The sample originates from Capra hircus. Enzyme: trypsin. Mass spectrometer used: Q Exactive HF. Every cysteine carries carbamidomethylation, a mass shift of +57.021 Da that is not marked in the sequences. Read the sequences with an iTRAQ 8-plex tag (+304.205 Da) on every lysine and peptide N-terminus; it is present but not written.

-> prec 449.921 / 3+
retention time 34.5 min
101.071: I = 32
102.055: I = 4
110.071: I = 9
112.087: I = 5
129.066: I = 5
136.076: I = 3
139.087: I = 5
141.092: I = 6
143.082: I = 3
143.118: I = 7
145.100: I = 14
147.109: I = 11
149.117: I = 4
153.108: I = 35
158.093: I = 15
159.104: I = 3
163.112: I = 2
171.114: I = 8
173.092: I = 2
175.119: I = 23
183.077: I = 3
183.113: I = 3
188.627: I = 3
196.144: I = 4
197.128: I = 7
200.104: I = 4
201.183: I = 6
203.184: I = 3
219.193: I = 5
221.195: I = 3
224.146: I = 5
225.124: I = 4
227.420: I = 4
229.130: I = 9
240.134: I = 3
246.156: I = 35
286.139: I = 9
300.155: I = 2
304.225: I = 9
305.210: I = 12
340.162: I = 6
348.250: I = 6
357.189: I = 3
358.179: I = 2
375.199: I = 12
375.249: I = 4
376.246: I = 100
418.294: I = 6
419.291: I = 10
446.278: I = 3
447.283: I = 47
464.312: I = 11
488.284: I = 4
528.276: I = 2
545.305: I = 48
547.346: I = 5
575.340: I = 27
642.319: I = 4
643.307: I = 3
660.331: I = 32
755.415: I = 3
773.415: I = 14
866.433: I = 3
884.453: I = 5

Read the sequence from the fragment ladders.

With m/z 449.921 and charge 3+, the precursor has a neutral mass of 1346.741 Da.

Reading the y ions from the C-terminus, with water plus a proton (19.018) as the start:
y1 175.119: +156.101 = R
y2 246.156: +71.037 = A
y3 375.199: +129.043 = E
y4 488.284: +113.085 = L/I
y5 545.305: +57.021 = G
y6 660.331: +115.026 = D
y7 773.415: +113.084 = L/I
End of the y ladder to MH+: 574.33 = possibly N + R, after taking off the terminal +304.21

b ladder as read from the N-terminus, with a proton (1.007) as the base:
b1 376.246: +375.239 = A with the terminal +304.21
b2 447.283: +71.037 = A
b3 575.340: +128.057 = Q

Answer: the peptide is AAQLDGLEAR, with calculated mass 1346.746 Da. Telling L from I takes more than these masses.

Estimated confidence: 99%
Peak assignments:
* 101.071 = Imm-Q
* 102.055 = Imm-E
* 112.087 = Imm-R-17
* 143.118 = int. GL-28
* 158.093 = y1-17
* 171.114 = int. GL
* 175.119 = y1
* 200.104 = int. AQ
* 229.130 = y2-17
* 246.156 = y2
* 286.139 = int. LDG
* 300.155 = int. GLE
* 305.210 = tag ion
* 357.189 = y3-18
* 375.199 = y3
* 376.246 = b1
* 419.291 = a2
* 447.283 = b2
* 488.284 = y4
* 528.276 = y5-17
* 545.305 = y5
* 547.346 = a3
* 575.340 = b3
* 642.319 = y6-18
* 643.307 = y6-17
* 660.331 = y6
* 773.415 = y7
* 884.453 = y8-17